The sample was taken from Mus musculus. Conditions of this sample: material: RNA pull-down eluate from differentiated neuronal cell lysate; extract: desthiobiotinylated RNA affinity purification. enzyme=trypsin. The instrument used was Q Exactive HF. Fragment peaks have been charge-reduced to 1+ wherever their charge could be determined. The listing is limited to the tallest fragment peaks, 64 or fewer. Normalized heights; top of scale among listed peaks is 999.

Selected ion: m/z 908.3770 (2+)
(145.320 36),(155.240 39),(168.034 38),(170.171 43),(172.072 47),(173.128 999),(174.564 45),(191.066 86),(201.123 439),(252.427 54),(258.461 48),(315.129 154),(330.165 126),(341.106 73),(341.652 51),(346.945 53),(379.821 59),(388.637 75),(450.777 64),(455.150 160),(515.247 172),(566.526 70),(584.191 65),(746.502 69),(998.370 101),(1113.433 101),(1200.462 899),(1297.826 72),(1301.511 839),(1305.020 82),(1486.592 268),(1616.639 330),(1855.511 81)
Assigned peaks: 173.13 -> a2, 1200.46 -> y12, 1301.51 -> y13, 201.12 -> b2, 1486.59 -> y15, 515.25 -> b5, 455.15 -> y5, 315.13 -> int(ENA), 330.17 -> b3, 1113.43 -> y11, 341.11 -> y4, 584.19 -> y6, 172.07 -> int(NG)
Sequences that fit: {"TVENATSGETLEENGAGD plus a sodium ion in place of a proton (+21.982 Da), site not determined": "low, 40%"}
Observed mass: 1814.739 Da